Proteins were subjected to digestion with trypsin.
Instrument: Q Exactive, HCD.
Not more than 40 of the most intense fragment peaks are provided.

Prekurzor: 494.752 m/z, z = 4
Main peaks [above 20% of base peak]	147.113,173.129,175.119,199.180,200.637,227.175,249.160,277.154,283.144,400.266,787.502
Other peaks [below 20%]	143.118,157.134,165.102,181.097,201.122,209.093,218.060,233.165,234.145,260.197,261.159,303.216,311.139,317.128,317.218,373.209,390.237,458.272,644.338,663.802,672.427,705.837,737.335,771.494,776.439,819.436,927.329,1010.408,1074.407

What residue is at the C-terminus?
Arginine, i.e. R.

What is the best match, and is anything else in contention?
1. ILYLFYEDM(ox)KEDPKR | almost certain

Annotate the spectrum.
y1 175.119, a2 199.180, y3 2+ 200.637, b2 227.175, y2 303.216, b3 390.237, y3 400.266, y5 644.338, y10 2+ 663.802, y11 2+ 737.335
Probable co-eluting peptide: C(cam)GVEIIGLK, 2+, precursor 494.78. Ions: y1 147.113, b2 218.060, y2 260.197, b3 317.128, y3 317.218, y6 672.427, y7 771.494